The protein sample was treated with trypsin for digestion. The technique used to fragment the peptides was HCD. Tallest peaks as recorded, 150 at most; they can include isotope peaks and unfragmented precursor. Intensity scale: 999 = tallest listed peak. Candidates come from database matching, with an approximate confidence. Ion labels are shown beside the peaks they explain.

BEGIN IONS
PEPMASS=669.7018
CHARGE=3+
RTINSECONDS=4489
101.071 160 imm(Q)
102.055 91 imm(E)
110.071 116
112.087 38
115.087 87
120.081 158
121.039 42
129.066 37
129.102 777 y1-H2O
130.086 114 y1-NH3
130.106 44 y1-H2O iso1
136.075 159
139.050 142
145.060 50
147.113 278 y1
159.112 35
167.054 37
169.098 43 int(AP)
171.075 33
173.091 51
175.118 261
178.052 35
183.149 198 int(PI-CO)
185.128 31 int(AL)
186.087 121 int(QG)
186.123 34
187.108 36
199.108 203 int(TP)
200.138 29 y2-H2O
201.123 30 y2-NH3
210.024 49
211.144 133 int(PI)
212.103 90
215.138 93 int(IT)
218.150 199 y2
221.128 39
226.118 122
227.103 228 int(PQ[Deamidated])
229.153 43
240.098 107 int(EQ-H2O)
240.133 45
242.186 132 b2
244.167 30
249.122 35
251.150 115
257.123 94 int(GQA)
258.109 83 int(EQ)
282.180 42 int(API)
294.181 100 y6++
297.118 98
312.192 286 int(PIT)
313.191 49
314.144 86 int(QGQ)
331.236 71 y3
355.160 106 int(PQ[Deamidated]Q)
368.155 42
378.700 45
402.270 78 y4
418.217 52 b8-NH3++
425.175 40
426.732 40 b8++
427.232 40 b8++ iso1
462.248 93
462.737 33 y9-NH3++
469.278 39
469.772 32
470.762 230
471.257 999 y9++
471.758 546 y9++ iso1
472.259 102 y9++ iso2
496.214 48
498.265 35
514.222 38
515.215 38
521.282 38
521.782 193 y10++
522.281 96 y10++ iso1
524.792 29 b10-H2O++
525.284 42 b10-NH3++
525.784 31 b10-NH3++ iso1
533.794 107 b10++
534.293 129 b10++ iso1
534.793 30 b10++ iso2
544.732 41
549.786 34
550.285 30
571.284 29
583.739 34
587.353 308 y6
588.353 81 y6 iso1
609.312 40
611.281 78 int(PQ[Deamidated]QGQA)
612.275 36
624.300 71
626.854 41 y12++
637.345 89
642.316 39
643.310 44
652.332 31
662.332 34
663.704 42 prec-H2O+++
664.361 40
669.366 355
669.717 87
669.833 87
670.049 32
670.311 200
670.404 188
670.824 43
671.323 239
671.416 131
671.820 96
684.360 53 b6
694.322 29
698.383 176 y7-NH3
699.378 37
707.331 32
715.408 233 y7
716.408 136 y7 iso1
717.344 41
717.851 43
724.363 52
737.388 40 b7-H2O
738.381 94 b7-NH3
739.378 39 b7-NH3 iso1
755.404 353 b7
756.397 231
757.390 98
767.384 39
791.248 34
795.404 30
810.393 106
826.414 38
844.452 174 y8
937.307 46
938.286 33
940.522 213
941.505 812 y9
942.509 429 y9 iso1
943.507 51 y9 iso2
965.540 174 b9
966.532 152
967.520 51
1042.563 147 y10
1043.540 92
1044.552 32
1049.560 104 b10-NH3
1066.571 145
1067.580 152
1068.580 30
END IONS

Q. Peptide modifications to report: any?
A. Yes, it bears deamidation on Q12.

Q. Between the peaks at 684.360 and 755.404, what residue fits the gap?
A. The residue matching the gap of 71.044 is alanine (A), residue mass 71.037.

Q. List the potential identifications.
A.
1. LKEQGQAPITPQ[Deamidated]QGQALAK (almost certain)

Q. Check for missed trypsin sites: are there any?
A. 1, on the C-terminal side of K2.

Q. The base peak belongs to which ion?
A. mz=471.257; ion=y9++; description=the last 9 residues (PQQGQALAK), charge 2+

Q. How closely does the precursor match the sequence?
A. Compared with the calculated m/z (669.7005), the error amounts to +1.9 ppm.